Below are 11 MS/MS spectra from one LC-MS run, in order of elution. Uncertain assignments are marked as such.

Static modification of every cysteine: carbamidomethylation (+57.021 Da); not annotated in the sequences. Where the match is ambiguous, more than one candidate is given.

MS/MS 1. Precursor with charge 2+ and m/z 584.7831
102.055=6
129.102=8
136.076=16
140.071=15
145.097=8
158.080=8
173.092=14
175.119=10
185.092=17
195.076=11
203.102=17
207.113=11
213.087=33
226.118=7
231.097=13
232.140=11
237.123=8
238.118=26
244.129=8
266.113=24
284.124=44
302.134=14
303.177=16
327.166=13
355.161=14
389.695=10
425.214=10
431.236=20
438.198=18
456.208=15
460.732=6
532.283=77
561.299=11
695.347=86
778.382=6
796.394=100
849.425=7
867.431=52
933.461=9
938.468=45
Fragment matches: 796.394 y7 | 695.347 y6 | 532.283 y5 | 867.431 y8 | 938.468 y9 | 284.124 b3-18 | 213.087 b2-18 | 431.236 y4 | 203.102 a2 | 303.177 y3 | 136.076 immonium Y | 456.208 b5-18 | 302.134 b3 | 173.092 int(TA) | 355.161 b4-18 | 231.097 b2 | 232.140 y2 | 425.214 y8-18^2 | 389.695 y7-18^2 | 175.119 y1 | 145.097 int(TA-28) | 244.129 int(TAA) | 849.425 y8-18 | 226.118 int(TAA-18) | 460.732 y9-18^2 | 778.382 y7-18 | 102.055 a1
Sequence: ETAATYTQAGR (very strong, 99%)
Modifications: none | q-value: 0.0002 | From protein: YqeY family protein (PBR_2748, D8DZ35) | Position in protein: 64-74 | Species: Segatella baroniae | Neutral mass: 1167.552 Da

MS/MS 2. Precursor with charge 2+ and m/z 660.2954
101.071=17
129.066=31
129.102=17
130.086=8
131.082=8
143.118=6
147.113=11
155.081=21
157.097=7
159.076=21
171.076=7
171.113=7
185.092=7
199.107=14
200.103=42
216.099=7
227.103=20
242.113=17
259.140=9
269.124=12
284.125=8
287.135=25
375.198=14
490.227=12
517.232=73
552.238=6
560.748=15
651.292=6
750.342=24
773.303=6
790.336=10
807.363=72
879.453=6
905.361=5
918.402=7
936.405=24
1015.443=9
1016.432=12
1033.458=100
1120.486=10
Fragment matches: 1033.458 y9 | 517.232 y9^2 | 807.363 y7 | 200.103 b3 | 129.066 b2 | 287.135 b4 | 750.342 y6 | 936.405 y8 | 159.076 int(AS) | 155.081 int(GP) | 227.103 int(PE) | 129.102 y1-18 | 101.071 a2 | 560.748 y10^2 | 375.198 y3 | 199.107 int(PE-28) | 490.227 y4 | 1016.432 y9-17 | 269.124 b4-18 | 147.113 y1 | 1120.486 y10 | 790.336 y7-17 | 259.140 a4 | 1015.443 y9-18 | 130.086 y1-17 | 131.082 int(AS-28) | 284.125 int(PEG) | 918.402 y8-18 | 185.092 int(SP) | 157.097 int(SP-28) | 552.238 b7-18 | 651.292 prec-18^2
Sequence: GAASPEGPYDNNK (very strong, 99%)
Modifications: none | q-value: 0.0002 | From protein: OmpA family protein (PBR_0384, D8DV12) | Position in protein: 102-114 | Species: Segatella baroniae | Neutral mass: 1318.576 Da

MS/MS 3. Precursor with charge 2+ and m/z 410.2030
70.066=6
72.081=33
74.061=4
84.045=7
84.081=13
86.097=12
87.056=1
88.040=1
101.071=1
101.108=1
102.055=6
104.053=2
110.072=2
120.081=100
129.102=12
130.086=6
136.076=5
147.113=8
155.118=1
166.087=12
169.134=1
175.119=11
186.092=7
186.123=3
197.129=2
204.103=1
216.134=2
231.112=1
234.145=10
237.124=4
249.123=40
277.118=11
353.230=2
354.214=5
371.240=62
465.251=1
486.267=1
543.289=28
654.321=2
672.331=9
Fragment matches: 120.081 immonium F | 371.240 y3 | 249.123 a2 | 72.081 immonium V | 543.289 y5 | 175.119 y1 | 277.118 b2 | 672.331 y6 | 84.045 immonium E-18 | 102.055 immonium E | 70.066 immonium P | 354.214 y3-17 | 353.230 y3-18 | 654.321 y6-18 | 197.129 int(PV) | 169.134 int(PV-28) | 88.040 immonium D | 486.267 y4
Sequence: FEGDPVR (very strong, 99%)
Modifications: none | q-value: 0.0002 | From protein: beta-fructofuranosidase (PBR_2403, D8DUL0) | Position in protein: 22-28 | Species: Segatella baroniae | Neutral mass: 818.391 Da

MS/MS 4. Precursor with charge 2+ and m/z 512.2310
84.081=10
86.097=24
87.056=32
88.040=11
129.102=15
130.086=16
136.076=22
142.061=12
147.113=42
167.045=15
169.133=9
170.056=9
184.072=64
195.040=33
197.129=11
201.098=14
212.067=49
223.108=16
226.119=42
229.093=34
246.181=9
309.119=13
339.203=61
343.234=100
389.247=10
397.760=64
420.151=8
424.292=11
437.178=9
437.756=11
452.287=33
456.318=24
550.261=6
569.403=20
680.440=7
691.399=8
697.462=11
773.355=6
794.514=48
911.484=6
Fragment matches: 136.076 immonium Y | 223.108 a2 | 88.040 immonium D | 773.355 y6
Sequence: SYAWDEPR (weak, 60%); else SYWYNYK (very weak, 5%)
More than one sequence is compatible with the scan.
Neutral mass: 1022.447 Da
Further peaks fit a co-eluting peptide: NNPQIIPVK/2 at m/z 511.80, with 147.113 y1 | 229.093 b2 | 246.181 y2 | 343.234 y3 | 456.318 y4 | 569.403 y5 | 697.462 y6 | 794.514 y7

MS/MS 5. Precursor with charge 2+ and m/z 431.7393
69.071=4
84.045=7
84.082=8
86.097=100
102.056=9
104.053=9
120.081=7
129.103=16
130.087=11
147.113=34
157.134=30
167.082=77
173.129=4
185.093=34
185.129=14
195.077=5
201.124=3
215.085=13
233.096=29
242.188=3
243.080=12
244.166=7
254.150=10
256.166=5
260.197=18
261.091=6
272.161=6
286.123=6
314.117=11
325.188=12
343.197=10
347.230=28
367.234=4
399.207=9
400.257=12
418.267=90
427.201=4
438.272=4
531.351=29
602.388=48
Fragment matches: 86.097 immonium L/I | 418.267 y4 | 602.388 y6 | 147.113 y1 | 157.134 int(AI-28) | 531.351 y5 | 233.096 a2 | 347.230 y3 | 260.197 y2 | 129.103 y1-18 | 185.129 int(AI) | 243.080 b2-18 | 400.257 y4-18 | 130.087 y1-17 | 314.117 b3-18 | 254.150 int(IAS-18) | 343.197 int(AIAS) | 102.056 a1 | 104.053 immonium M | 84.082 immonium K-17 | 84.045 immonium E-18 | 261.091 b2 | 272.161 int(IAS) | 256.166 int(AIA) | 427.201 b4-18 | 201.124 y4-17^2 | 242.188 y2-18
Sequence: EMAIASIK (very strong, 99%)
Modifications: none | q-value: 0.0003 | From protein: Aminopeptidase (pepC, D8DUW6) | Position in protein: 326-333 | Species: Segatella baroniae | Neutral mass: 861.464 Da

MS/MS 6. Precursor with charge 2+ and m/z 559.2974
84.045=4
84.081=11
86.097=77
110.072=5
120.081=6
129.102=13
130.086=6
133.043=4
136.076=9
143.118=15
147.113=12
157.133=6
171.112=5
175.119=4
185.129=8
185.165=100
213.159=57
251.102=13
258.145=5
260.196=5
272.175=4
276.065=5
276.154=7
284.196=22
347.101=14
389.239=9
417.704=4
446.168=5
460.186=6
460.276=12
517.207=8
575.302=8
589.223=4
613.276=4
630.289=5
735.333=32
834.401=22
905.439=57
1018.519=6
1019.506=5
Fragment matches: 185.165 a2 | 86.097 immonium L/I | 905.439 y8 | 213.159 b2 | 735.333 y6 | 834.401 y7 | 284.196 b3 | 143.118 int(AV-28) | 347.101 int(CDA) | 129.102 y1-18 | 147.113 y1 | 460.276 y4 | 84.081 immonium K-17 | 389.239 y3 | 185.129 int(LA) | 575.302 y5 | 276.154 y2 | 130.086 y1-17 | 1018.519 y9 | 460.186 int(CDAL) | 157.133 int(LA-28) | 258.145 y2-18 | 446.168 int(AVCD) | 171.112 int(AV) | 276.065 int(CD) | 84.045 immonium E-18 | 417.704 y7^2 | 133.043 immonium C(cam)
Sequence: VLAVCDALEK (very strong, 99%)
Modifications: only the fixed ones | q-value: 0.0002 | From protein: Galactokinase (galK, D8DYQ9) | Position in protein: 280-289 | Species: Segatella baroniae | Neutral mass: 1116.580 Da

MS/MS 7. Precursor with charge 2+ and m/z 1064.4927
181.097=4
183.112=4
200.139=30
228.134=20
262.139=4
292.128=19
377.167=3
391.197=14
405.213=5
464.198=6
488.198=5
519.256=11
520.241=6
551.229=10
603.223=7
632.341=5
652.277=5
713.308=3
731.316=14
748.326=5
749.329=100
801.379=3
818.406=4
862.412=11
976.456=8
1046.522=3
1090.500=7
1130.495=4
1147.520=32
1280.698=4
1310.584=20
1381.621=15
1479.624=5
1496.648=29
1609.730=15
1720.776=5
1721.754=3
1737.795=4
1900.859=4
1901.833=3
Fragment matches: 749.329 y7 | 1147.520 y11 | 200.139 a2 | 1496.648 y14 | 1310.584 y12 | 228.134 b2 | 292.128 int(YQ) | 1609.730 y15 | 1381.621 y13 | 731.316 y7-18 | 391.197 b3 | 862.412 y8 | 519.256 b4 | 551.229 y5 | 976.456 y9 | 603.223 int(PTSSDD) | 1090.500 y10 | 464.198 y4 | 520.241 int(YQID) | 632.341 b5 | 488.198 int(PTSSD) | 652.277 y6 | 1479.624 y14-17 | 1720.776 y16-17 | 405.213 int(IYQ) | 1737.795 y16 | 1130.495 y11-17 | 818.406 b7 | 262.139 y2 | 1900.859 y17 | 801.379 b7-17 | 377.167 y3
Sequence: NIYQIDAYGNNLPTSSDDK (very strong, 99%)
Modifications: none | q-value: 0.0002 | From protein: Outer membrane protein beta-barrel domain-containing protein (PBR_0800, D8E0H5) | Position in protein: 436-454 | Species: Segatella baroniae | Neutral mass: 2126.971 Da

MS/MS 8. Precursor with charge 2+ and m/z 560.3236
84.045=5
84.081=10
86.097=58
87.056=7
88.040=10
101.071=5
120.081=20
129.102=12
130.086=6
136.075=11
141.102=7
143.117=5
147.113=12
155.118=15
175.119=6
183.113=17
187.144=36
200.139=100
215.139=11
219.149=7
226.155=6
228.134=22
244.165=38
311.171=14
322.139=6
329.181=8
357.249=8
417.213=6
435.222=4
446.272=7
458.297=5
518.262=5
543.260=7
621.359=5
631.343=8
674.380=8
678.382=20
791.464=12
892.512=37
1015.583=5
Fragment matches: 200.139 a2 | 86.097 immonium L/I | 244.165 y2 | 892.512 y8 | 187.144 int(IT-28) | 228.134 b2 | 678.382 y6 | 311.171 b3-18 | 129.102 y1-18 | 147.113 y1 | 791.464 y7 | 215.139 int(IT) | 136.075 immonium Y | 84.081 immonium K-17 | 357.249 y3 | 329.181 b3 | 87.056 a1 | 226.155 y2-18 | 322.139 int(GYT) | 130.086 y1-17 | 621.359 y5 | 458.297 y4 | 435.222 int(TLGY)
Sequence: NITLGYTLPK (very strong, 99%)
Modifications: none | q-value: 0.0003 | From protein: Putative membrane protein (PBR_2240, D8DV55) | Position in protein: 965-974 | Species: Segatella baroniae | Neutral mass: 1118.633 Da

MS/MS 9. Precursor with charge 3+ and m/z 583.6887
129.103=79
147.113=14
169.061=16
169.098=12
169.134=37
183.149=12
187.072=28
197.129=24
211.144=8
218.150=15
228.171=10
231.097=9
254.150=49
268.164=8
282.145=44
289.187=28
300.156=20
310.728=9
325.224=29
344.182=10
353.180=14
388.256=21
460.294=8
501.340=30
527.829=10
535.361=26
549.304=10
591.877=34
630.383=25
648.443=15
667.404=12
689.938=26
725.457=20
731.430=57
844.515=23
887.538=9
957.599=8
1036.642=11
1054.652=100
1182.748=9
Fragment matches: 1054.652 y10 | 129.103 y1-18 | 731.430 y7 | 282.145 b3-18 | 169.134 int(PV-28) | 591.877 y11^2 | 501.340 y5 | 325.224 int(PVK) | 289.187 y3 | 187.072 b2 | 689.938 y13^2 | 535.361 int(PVKPI) | 630.383 y6 | 197.129 int(PV) | 844.515 y8 | 388.256 y4 | 725.457 y14^2 | 300.156 b3 | 169.061 b2-18 | 218.150 y2 | 648.443 int(PVKPIL) | 147.113 y1 | 353.180 b4-18 | 183.149 int(PI-28) | 169.098 int(AP) | 667.404 int(PILTEL) | 1036.642 y10-18 | 228.171 int(VK) | 344.182 int(LTE) | 527.829 y10^2 | 549.304 b6-18 | 231.097 int(TE) | 887.538 b9-18 | 1182.748 y11 | 211.144 int(PI) | 268.164 int(APV) | 957.599 y9
Sequence: EGIAPVKPILTELVAAK (very strong, 99%)
Modifications: none | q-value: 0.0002 | From protein: Endopeptidase PepO (pepO, D8DYM9) | Position in protein: 105-121 | Species: Segatella baroniae | Neutral mass: 1748.044 Da

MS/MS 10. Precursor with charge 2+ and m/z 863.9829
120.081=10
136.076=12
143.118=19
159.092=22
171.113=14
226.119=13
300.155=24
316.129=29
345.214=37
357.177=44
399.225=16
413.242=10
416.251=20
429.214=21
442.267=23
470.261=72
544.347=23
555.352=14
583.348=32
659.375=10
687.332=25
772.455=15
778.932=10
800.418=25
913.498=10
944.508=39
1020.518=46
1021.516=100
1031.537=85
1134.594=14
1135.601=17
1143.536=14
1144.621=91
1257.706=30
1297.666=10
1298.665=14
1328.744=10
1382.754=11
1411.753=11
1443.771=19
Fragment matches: 1144.621 y11 | 1031.537 y10 | 470.261 b5 | 944.508 y9 | 345.214 y3 | 583.348 b6 | 1257.706 y12 | 300.155 int(IDA) | 544.347 y5 | 442.267 a5 | 416.251 y4 | 143.118 a2 | 1443.771 y14 | 399.225 b4 | 772.455 y7 | 171.113 b2 | 555.352 a6 | 1382.754 b14 | 1328.744 y13 | 413.242 int(IIDA) | 778.932 y15^2 | 659.375 y6
Sequence: GIIDAILSGDIDKAPTK (very strong, 99%)
Modifications: none | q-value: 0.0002 | From protein: Phosphoenolpyruvate carboxykinase (ATP) (pckA, D8DZS4) | Position in protein: 453-469 | Species: Segatella baroniae | Neutral mass: 1725.951 Da

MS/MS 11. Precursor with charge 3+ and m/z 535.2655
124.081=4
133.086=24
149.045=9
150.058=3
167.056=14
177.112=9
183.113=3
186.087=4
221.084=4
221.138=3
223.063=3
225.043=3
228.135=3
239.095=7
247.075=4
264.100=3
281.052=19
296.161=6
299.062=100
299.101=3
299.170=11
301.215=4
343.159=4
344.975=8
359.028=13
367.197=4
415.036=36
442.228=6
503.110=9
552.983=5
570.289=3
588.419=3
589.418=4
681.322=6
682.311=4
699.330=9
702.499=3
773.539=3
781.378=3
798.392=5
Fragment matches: 699.330 b6 | 442.228 b4 | 681.322 b6-18 | 798.392 b7 | 247.075 y2-17 | 343.159 b3 | 682.311 b6-17 | 570.289 b5 | 264.100 y2 | 781.378 b7-17 | 228.135 b2 | 150.058 y1
Sequence: QVDVQEVLGQIMNM (strong, 90%)
Modifications: none | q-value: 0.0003 | From protein: Putative lipoprotein (PBR_2359, D8DU84) | Position in protein: 290-303 | Species: Segatella baroniae | Neutral mass: 1602.775 Da

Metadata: This one is from Segatella baroniae B14. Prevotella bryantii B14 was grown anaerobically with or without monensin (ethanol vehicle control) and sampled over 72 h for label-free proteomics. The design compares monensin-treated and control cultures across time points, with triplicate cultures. Sample conditions: strain: B14; material: cells; medium: M2-B. For digestion, trypsin was used. Acquired on Q Exactive HF with HCD.